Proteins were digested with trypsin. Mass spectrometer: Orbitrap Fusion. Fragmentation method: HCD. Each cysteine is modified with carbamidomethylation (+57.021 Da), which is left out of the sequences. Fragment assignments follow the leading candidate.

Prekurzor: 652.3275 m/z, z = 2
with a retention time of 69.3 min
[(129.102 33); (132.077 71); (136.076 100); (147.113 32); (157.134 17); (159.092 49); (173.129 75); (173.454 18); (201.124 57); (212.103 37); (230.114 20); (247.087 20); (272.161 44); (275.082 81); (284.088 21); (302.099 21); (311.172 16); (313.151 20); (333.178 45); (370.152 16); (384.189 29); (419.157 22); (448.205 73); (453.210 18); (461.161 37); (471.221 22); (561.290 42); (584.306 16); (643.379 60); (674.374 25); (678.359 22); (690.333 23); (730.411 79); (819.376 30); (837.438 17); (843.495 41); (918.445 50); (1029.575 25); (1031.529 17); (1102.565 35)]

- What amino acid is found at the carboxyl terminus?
  Lysine [K].

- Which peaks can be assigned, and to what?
  y1 +K 147.113 | y6 643.379 | y7 +S 730.411 | y8 +I 843.495 | y9 +W 1029.575 | b2 +NC 275.082 | b3 +W 461.161 | y1-H2O 129.102 | a2 247.087 | PNT internal 313.151 | PNTA internal 384.189 | Imm-W 159.092

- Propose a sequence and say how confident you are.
  NCWISPNTAIK
Confidence: confident
Other possibilities: none

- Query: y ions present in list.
  y1, y6, y7, y8 and y9.

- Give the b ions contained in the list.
  b2 and b3.

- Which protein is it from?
  Putative UDP-3-O-[3-hydroxymyristoyl] glucosamine N-acyltransferase (lpxD2, D5RFG9), residues 253 to 263.